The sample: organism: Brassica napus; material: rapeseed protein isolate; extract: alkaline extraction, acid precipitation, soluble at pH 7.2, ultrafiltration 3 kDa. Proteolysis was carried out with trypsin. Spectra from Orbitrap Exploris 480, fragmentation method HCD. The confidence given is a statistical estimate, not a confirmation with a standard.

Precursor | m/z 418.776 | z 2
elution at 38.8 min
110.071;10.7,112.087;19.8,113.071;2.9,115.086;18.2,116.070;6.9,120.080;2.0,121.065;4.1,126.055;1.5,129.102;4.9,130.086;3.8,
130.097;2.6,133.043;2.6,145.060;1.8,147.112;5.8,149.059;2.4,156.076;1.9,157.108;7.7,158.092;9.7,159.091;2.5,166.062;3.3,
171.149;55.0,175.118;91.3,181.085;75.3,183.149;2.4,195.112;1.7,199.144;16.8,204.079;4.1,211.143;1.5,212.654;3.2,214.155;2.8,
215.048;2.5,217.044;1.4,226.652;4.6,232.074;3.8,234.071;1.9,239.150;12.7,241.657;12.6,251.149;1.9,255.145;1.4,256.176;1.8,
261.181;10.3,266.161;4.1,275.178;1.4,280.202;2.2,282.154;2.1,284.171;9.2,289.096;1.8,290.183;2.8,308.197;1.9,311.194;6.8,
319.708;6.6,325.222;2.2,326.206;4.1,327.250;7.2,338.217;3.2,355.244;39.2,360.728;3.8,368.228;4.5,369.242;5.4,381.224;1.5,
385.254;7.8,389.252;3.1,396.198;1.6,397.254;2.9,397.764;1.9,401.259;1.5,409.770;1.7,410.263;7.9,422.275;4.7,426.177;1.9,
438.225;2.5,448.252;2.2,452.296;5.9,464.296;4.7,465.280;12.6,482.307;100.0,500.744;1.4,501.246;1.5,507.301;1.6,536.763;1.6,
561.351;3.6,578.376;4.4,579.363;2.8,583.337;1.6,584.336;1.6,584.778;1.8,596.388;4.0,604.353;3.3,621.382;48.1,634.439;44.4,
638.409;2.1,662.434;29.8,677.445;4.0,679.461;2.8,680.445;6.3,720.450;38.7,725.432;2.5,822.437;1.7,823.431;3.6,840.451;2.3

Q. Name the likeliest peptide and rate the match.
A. VVRPPLR (confidence 0.99)

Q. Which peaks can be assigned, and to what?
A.
R-NH3 immonium: 112.087
y1-H2O: 157.108
y1-NH3: 158.092
a2: 171.149
y1: 175.118
internal PL-CO: 183.149
internal PP: 195.112
b2: 199.144
internal PL: 211.143
b4²⁺: 226.652
y4²⁺: 241.657
internal VR: 256.176
b5²⁺: 275.178
internal PPL: 308.197
y5-NH3²⁺: 311.194
y5²⁺: 319.708
a3: 327.250
b3-NH3: 338.217
b3: 355.244
y6-NH3²⁺: 360.728
y3-NH3: 368.228
y6²⁺: 369.242
y3: 385.254
precursor-H2O²⁺: 409.770
precursor-NH3²⁺: 410.263
b4: 452.296
y4-H2O: 464.296
y4-NH3: 465.280
y4: 482.307
y5-NH3: 621.382
a6: 634.439
y5: 638.409
b6: 662.434
y6-NH3: 720.450

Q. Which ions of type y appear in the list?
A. y1, y3, y4, y5 and y6.

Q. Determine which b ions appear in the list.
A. b2, b3, b4, b5 and b6.